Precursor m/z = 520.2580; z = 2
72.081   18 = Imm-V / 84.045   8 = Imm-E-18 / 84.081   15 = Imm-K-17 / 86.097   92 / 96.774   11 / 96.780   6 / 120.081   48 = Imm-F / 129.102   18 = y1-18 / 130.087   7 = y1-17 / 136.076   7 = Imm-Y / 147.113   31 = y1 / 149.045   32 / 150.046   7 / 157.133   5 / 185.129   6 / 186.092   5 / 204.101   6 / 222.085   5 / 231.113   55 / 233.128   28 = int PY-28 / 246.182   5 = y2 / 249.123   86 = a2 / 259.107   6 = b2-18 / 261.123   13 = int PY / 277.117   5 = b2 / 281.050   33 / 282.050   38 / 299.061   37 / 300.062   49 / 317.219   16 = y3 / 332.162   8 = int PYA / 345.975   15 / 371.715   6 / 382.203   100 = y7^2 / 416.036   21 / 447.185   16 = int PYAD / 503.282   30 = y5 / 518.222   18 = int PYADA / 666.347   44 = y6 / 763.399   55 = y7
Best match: EFPYADAVK - very high, 99%
Molecular formula: C49H70N10O15 | Error: -0.7 ppm | Matched intensity: 58% | Protein: Homoserine kinase (thrB, P04948) | Position in protein: 188-196 | Neutral mass: 1038.501 Da

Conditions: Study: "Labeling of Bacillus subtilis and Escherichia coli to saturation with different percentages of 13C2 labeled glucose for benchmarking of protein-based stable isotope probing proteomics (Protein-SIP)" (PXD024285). Species listed for the study: Escherichia coli and Bacillus subtilis subsp. subtilis 6051-HGW. The sample: strain: ATCC 6051; material: cells; medium: Bacillus minimal medium with glucose; treatment: glucose-2-13C labeling; dose: 0% 13C2 glucose (natural abundance). Proteins were cut into peptides with trypsin. Note that the data were acquired on Q Exactive Plus with HCD fragmentation.